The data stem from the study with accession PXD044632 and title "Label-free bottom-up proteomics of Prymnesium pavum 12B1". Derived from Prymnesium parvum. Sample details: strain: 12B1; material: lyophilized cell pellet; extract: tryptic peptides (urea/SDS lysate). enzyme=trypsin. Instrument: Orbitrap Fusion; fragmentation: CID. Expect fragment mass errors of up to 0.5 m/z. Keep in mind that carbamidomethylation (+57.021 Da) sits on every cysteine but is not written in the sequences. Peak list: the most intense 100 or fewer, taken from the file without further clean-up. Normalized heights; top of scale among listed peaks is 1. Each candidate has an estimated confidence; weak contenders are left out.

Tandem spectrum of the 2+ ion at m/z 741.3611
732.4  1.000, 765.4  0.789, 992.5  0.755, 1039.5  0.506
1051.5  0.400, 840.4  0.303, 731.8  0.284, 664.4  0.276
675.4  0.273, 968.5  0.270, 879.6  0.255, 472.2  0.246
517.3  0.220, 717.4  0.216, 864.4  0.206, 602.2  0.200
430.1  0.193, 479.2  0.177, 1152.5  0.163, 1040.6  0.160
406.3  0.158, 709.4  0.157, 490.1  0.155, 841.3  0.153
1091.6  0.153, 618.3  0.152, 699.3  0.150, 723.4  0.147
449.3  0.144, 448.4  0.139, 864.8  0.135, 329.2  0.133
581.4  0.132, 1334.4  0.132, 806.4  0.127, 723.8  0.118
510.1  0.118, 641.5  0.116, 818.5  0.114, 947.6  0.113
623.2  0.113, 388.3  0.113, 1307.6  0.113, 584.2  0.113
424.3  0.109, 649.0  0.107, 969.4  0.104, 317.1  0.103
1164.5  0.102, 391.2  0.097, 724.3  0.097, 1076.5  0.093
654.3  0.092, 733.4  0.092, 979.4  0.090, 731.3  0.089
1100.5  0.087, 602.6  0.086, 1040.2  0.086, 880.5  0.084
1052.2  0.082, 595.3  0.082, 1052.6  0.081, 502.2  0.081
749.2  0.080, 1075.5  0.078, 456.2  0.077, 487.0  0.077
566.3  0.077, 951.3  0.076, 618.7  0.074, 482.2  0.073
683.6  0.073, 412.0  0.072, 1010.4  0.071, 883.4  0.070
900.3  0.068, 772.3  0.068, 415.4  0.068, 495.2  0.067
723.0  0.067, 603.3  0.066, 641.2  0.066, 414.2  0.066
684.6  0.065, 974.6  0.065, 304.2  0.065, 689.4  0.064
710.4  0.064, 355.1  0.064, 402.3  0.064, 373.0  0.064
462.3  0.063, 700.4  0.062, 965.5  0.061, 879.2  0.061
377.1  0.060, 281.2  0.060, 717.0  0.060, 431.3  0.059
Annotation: [(388.3, "y3+ +NVR"), (517.3, "y4+ +E"), (664.4, "y5+ +F"), (765.4, "y6+ +T"), (864.4, "y7+ +V"), (992.5, "y8+ +Q"), (1091.6, "y9+ +V"), (391.2, "b4+"), (490.1, "b5+ +V"), (618.3, "b6+ +Q"), (717.4, "b7+ +V"), (818.5, "b8+ +T"), (965.5, "b9+ +F"), (974.6, "y8-H2O+"), (472.2, "b5-H2O+"), (699.3, "b7-H2O+"), (1076.5, "b10-H2O+"), (462.3, "a5+"), (1307.6, "b12+ or y11+"), (732.4, "parent-H2O++")]
Best candidate: SSDTVQVTFENVR (99%)
Molecular formula: C62H100N18O24
Monoisotopic mass: 1480.7158 Da
Intensity explained: 35%
Organism: Prymnesium parvum
Precursor neutral mass: 1480.708 Da